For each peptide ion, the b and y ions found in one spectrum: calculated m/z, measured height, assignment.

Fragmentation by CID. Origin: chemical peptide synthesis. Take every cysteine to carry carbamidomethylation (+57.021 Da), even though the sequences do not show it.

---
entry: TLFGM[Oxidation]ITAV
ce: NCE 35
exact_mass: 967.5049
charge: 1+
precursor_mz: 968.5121
data:
- [362.207, 0.7, "b3+"]
- [403.255, 3.1, "y4+"]
- [419.229, 4.0, "b4+"]
- [550.291, 3.6, "y5+"]
- [566.264, 16.3, "b5+"]
- [607.312, 7.2, "y6+"]
- [679.348, 41.1, "b6+"]
- [754.380, 20.0, "y7+"]
- [780.396, 34.0, "b7+"]
- [851.433, 100.0, "b8+"]
- [867.464, 2.1, "y8+"]

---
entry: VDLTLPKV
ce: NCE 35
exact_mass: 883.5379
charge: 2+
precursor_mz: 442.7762
data:
- [215.103, 74.3, "b2+"]
- [246.181, 8.8, "y2+"]
- [279.186, 2.3, "y5++"]
- [328.187, 34.7, "b3+"]
- [335.729, 19.1, "y6++"]
- [343.234, 82.2, "y3+"]
- [384.237, 61.7, "b7++"]
- [393.242, 29.1, "y7++"]
- [429.234, 35.1, "b4+"]
- [456.318, 44.3, "y4+"]
- [542.318, 85.4, "b5+"]
- [557.366, 100.0, "y5+"]
- [639.371, 4.7, "b6+"]
- [670.450, 90.1, "y6+"]
- [767.466, 27.3, "b7+"]
- [785.477, 18.7, "y7+"]

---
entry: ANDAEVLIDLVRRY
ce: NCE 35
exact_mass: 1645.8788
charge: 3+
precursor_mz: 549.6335
data:
- [182.081, 7.3, "y1+"]
- [186.087, 12.1, "b2+"]
- [247.645, 0.3, "y3++"]
- [297.180, 1.5, "y4++"]
- [301.114, 13.2, "b3+"]
- [338.182, 0.4, "y2+"]
- [353.722, 6.2, "y5++"]
- [372.151, 6.1, "b4+"]
- [411.235, 6.3, "y6++"]
- [467.777, 19.7, "y7++"]
- [494.283, 0.9, "y3+"]
- [501.194, 5.4, "b5+"]
- [524.319, 47.6, "y8++"]
- [573.853, 75.5, "y9++"]
- [593.352, 0.9, "y4+"]
- [600.262, 1.9, "b6+"]
- [638.375, 100.0, "y10++"]
- [655.359, 0.8, "b12++"]
- [673.893, 67.3, "y11++"]
- [706.436, 2.3, "y5+"]
- [713.346, 1.4, "b7+"]
- [733.410, 63.8, "b13++"]
- [788.428, 34.5, "y13++"]
- [821.463, 0.3, "y6+"]
- [826.430, 0.8, "b8+"]
- [934.547, 0.2, "y7+"]
- [941.457, 0.5, "b9+"]
- [1153.610, 0.1, "b11+"]

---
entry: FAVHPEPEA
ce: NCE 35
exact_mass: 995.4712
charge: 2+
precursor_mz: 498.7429
data:
- [219.098, 6.9, "y2+"]
- [219.113, 6.9, "b2+"]
- [228.124, 1.0, "b4++"]
- [316.150, 25.3, "y3+"]
- [318.181, 1.1, "b3+"]
- [340.156, 0.3, "y6++"]
- [341.171, 0.4, "b6++"]
- [389.690, 8.8, "y7++"]
- [389.698, 8.8, "b7++"]
- [425.209, 0.6, "y8++"]
- [445.193, 3.3, "y4+"]
- [454.219, 100.0, "b8++"]
- [455.240, 13.4, "b4+"]
- [542.246, 10.8, "y5+"]
- [552.293, 0.5, "b5+"]
- [679.305, 2.2, "y6+"]
- [681.336, 38.9, "b6+"]
- [778.373, 11.5, "y7+"]
- [778.388, 11.5, "b7+"]
- [849.410, 1.2, "y8+"]
- [907.431, 15.4, "b8+"]

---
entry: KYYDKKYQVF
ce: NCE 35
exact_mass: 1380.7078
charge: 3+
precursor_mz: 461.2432
data:
- [166.086, 68.3, "y1+"]
- [228.118, 1.2, "b3++"]
- [265.155, 15.5, "y2+"]
- [285.632, 2.5, "b4++"]
- [292.166, 7.4, "b2+"]
- [342.689, 2.8, "y5++"]
- [349.679, 1.7, "b5++"]
- [393.213, 2.5, "y3+"]
- [406.737, 100.0, "y6++"]
- [413.727, 5.9, "b6++"]
- [455.229, 3.8, "b3+"]
- [464.250, 0.4, "y7++"]
- [495.258, 5.2, "b7++"]
- [545.782, 27.4, "y8++"]
- [556.277, 9.5, "y4+"]
- [559.287, 13.2, "b8++"]
- [570.256, 38.6, "b4+"]
- [627.314, 71.9, "y9++"]
- [684.372, 7.1, "y5+"]
- [698.351, 6.0, "b5+"]
- [812.466, 1.1, "y6+"]
- [826.446, 1.6, "b6+"]
- [927.493, 1.3, "y7+"]
- [989.509, 1.2, "b7+"]
- [1090.557, 0.9, "y8+"]
- [1117.568, 0.2, "b8+"]

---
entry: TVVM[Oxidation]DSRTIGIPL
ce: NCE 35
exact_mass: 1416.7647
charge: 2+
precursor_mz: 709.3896
data:
- [201.123, 0.1, "b2+"]
- [229.155, 29.9, "y2+"]
- [300.192, 0.6, "b3+"]
- [342.239, 0.9, "y3+"]
- [385.250, 0.8, "y7++"]
- [399.260, 1.6, "y4+"]
- [403.197, 0.1, "b7++"]
- [447.227, 0.6, "b4+"]
- [486.280, 0.6, "y9++"]
- [510.263, 0.5, "b9++"]
- [512.344, 1.0, "y5+"]
- [538.774, 2.7, "b10++"]
- [562.254, 1.6, "b5+"]
- [595.316, 16.6, "b11++"]
- [609.332, 5.4, "y11++"]
- [613.392, 1.8, "y6+"]
- [643.842, 35.5, "b12++"]
- [649.286, 1.2, "b6+"]
- [658.866, 1.5, "y12++"]
- [769.493, 0.8, "y7+"]
- [805.387, 2.0, "b7+"]
- [856.525, 1.3, "y8+"]
- [906.435, 1.8, "b8+"]
- [971.552, 1.5, "y9+"]
- [1019.519, 8.6, "b9+"]
- [1076.541, 3.2, "b10+"]
- [1118.587, 1.1, "y10+"]
- [1189.625, 100.0, "b11+"]
- [1217.656, 0.8, "y11+"]
- [1286.677, 0.5, "b12+"]

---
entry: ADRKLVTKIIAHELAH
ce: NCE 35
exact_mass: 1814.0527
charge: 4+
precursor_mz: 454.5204
data:
- [156.077, 60.5, "y1+"]
- [157.761, 0.4, "b4+++"]
- [172.090, 0.4, "b3++"]
- [187.071, 1.6, "b2+"]
- [195.455, 1.1, "b5+++"]
- [202.771, 0.4, "y5+++"]
- [227.114, 18.0, "y2+"]
- [235.124, 16.0, "y4++"]
- [236.137, 2.5, "b4++"]
- [262.161, 0.7, "b7+++"]
- [264.145, 0.8, "y7+++"]
- [292.679, 21.9, "b5++"]
- [303.653, 38.6, "y5++"]
- [304.859, 4.9, "b8+++"]
- [339.172, 32.7, "y6++"]
- [340.198, 24.7, "y3+"]
- [342.214, 47.6, "b6++"]
- [342.554, 47.6, "b9+++"]
- [343.172, 14.6, "b3+"]
- [344.538, 5.5, "y9+++"]
- [378.221, 20.3, "y10+++"]
- [380.248, 8.1, "b10+++"]
- [392.737, 14.7, "b7++"]
- [395.714, 20.8, "y7++"]
- [403.927, 32.1, "b11+++"]
- [411.243, 30.0, "y11+++"]
- [449.614, 24.7, "b12+++"]
- [456.785, 0.2, "b8++"]
- [469.241, 41.1, "y4+"]
- [471.267, 23.6, "b4+"]
- [491.636, 6.6, "y13+++"]
- [492.628, 100.0, "b13+++"]
- [513.327, 30.1, "b9++"]
- [516.303, 51.5, "y9++"]
- [530.323, 71.4, "b14+++"]
- [543.670, 7.2, "y14+++"]
- [554.002, 37.7, "b15+++"]
- [566.827, 81.4, "y10++"]
- [569.869, 14.0, "b10++"]
- [582.012, 8.0, "y15+++"]
- [584.352, 20.6, "b5+"]
- [605.388, 38.4, "b11++"]
- [606.299, 27.3, "y5+"]
- [616.362, 26.6, "y11++"]
- [672.904, 2.6, "y12++"]
- [673.917, 24.7, "b12++"]
- [677.337, 23.7, "y6+"]
- [683.420, 23.6, "b6+"]
- [738.438, 9.6, "b13++"]
- [784.468, 3.9, "b7+"]
- [790.421, 11.0, "y7+"]
- [794.980, 4.8, "b14++"]
- [815.002, 0.4, "y14++"]
- [830.499, 0.2, "b15++"]
- [872.515, 0.4, "y15++"]
- [903.505, 7.8, "y8+"]
- [912.562, 0.3, "b8+"]
- [1025.647, 0.4, "b9+"]
- [1031.600, 0.5, "y9+"]
- [1138.731, 0.1, "b10+"]

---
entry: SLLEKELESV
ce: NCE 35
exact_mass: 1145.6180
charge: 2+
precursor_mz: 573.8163
data:
- [201.123, 22.2, "b2+"]
- [205.118, 29.8, "y2+"]
- [286.176, 2.3, "b5++"]
- [314.207, 17.9, "b3+"]
- [334.161, 17.3, "y3+"]
- [350.697, 0.1, "b6++"]
- [407.239, 0.4, "b7++"]
- [417.216, 0.5, "y7++"]
- [443.250, 24.7, "b4+"]
- [447.245, 5.2, "y4+"]
- [471.761, 5.6, "b8++"]
- [473.758, 67.5, "y8++"]
- [515.277, 55.1, "b9++"]
- [530.300, 4.4, "y9++"]
- [571.345, 0.1, "b5+"]
- [576.288, 0.2, "y5+"]
- [700.388, 8.5, "b6+"]
- [704.383, 29.3, "y6+"]
- [813.472, 60.9, "b7+"]
- [833.425, 47.5, "y7+"]
- [942.514, 100.0, "b8+"]
- [946.509, 82.4, "y8+"]
- [1029.546, 17.0, "b9+"]
- [1059.593, 0.1, "y9+"]

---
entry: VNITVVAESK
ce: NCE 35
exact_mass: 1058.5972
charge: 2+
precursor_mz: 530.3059
data:
- [214.119, 45.0, "b2+"]
- [234.145, 9.6, "y2+"]
- [267.150, 1.3, "y5++"]
- [316.684, 2.9, "y6++"]
- [327.203, 27.0, "b3+"]
- [363.187, 19.8, "y3+"]
- [367.208, 5.7, "y7++"]
- [428.250, 17.5, "b4+"]
- [434.225, 45.7, "y4+"]
- [480.772, 11.9, "y9++"]
- [626.387, 10.0, "b6+"]
- [632.361, 72.8, "y6+"]
- [697.424, 13.9, "b7+"]
- [733.409, 100.0, "y7+"]
- [826.467, 14.3, "b8+"]
- [846.493, 84.3, "y8+"]
- [913.499, 13.0, "b9+"]
- [960.536, 12.3, "y9+"]

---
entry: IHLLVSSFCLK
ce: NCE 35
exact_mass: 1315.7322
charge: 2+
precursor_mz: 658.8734
data:
- [251.150, 37.8, "b2+"]
- [260.197, 1.2, "y2+"]
- [332.213, 0.1, "b6++"]
- [364.234, 45.0, "b3+"]
- [420.228, 4.8, "y3+"]
- [449.263, 4.1, "b8++"]
- [477.260, 19.9, "y8++"]
- [477.318, 19.9, "b4+"]
- [529.279, 0.7, "b9++"]
- [567.296, 8.1, "y4+"]
- [576.387, 34.2, "b5+"]
- [602.331, 30.5, "y10++"]
- [654.328, 2.7, "y5+"]
- [741.360, 54.9, "y6+"]
- [750.451, 2.7, "b7+"]
- [840.428, 47.3, "y7+"]
- [897.519, 4.2, "b8+"]
- [953.512, 57.1, "y8+"]
- [1057.550, 2.9, "b9+"]
- [1066.597, 100.0, "y9+"]
- [1170.634, 5.3, "b10+"]
- [1203.655, 0.1, "y10+"]

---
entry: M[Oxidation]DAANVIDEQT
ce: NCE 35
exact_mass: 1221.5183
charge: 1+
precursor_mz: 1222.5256
data:
- [377.167, 0.2, "y3+"]
- [405.144, 1.8, "b4+"]
- [492.194, 0.8, "y4+"]
- [519.187, 3.1, "b5+"]
- [605.278, 6.2, "y5+"]
- [618.255, 28.9, "b6+"]
- [704.346, 5.7, "y6+"]
- [731.339, 32.6, "b7+"]
- [818.389, 10.4, "y7+"]
- [846.366, 30.8, "b8+"]
- [889.426, 5.3, "y8+"]
- [960.463, 5.4, "y9+"]
- [975.409, 42.3, "b9+"]
- [1075.490, 3.2, "y10+"]
- [1103.467, 100.0, "b10+"]

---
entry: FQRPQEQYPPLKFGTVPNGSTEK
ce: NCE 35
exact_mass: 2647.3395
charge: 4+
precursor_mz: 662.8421
data:
- [189.105, 0.2, "y3++"]
- [261.132, 1.0, "y5++"]
- [265.148, 0.2, "b4++"]
- [276.134, 2.9, "b2+"]
- [276.155, 2.9, "y2+"]
- [318.153, 0.3, "y6++"]
- [329.177, 1.9, "b5++"]
- [366.680, 14.7, "y7++"]
- [377.203, 1.7, "y3+"]
- [393.698, 2.1, "b6++"]
- [416.214, 1.8, "y8++"]
- [422.223, 1.7, "y12+++"]
- [432.235, 3.0, "b3+"]
- [457.728, 9.0, "b7++"]
- [464.235, 2.6, "y4+"]
- [492.268, 1.3, "y14+++"]
- [495.249, 1.2, "y10++"]
- [504.937, 1.2, "b12+++"]
- [521.257, 4.0, "y5+"]
- [524.619, 31.3, "y15+++"]
- [529.288, 3.2, "b4+"]
- [539.259, 54.7, "b8++"]
- [553.960, 2.4, "b13+++"]
- [606.649, 19.0, "b15+++"]
- [635.299, 40.0, "y6+"]
- [636.312, 6.1, "b10++"]
- [639.672, 12.7, "b16+++"]
- [657.347, 1.2, "b5+"]
- [692.854, 3.6, "b11++"]
- [707.360, 1.8, "y19+++"]
- [710.037, 0.5, "b18+++"]
- [732.352, 28.2, "y7+"]
- [737.899, 13.8, "y14++"]
- [756.902, 2.2, "b12++"]
- [786.389, 100.0, "b6+"]
- [786.425, 100.0, "y15++"]
- [830.436, 1.5, "b13++"]
- [831.421, 1.3, "y8+"]
- [834.431, 6.0, "y22+++"]
- [834.752, 6.0, "b22+++"]
- [858.946, 3.0, "b14++"]
- [867.957, 17.9, "y16++"]
- [909.470, 12.5, "b15++"]
- [914.448, 5.0, "b7+"]
- [931.986, 0.6, "y17++"]
- [932.468, 2.8, "y9+"]
- [959.005, 22.5, "b16++"]
- [989.490, 0.5, "y10+"]
- [996.507, 1.6, "y18++"]
- [1007.531, 0.5, "b17++"]
- [1060.537, 0.3, "y19++"]
- [1064.552, 0.9, "b18++"]
- [1077.511, 12.9, "b8+"]
- [1109.063, 0.7, "y20++"]
- [1136.558, 0.3, "y11+"]
- [1136.579, 0.3, "b20++"]
- [1174.564, 0.1, "b9+"]
- [1264.653, 0.1, "y12+"]
- [1384.701, 0.4, "b11+"]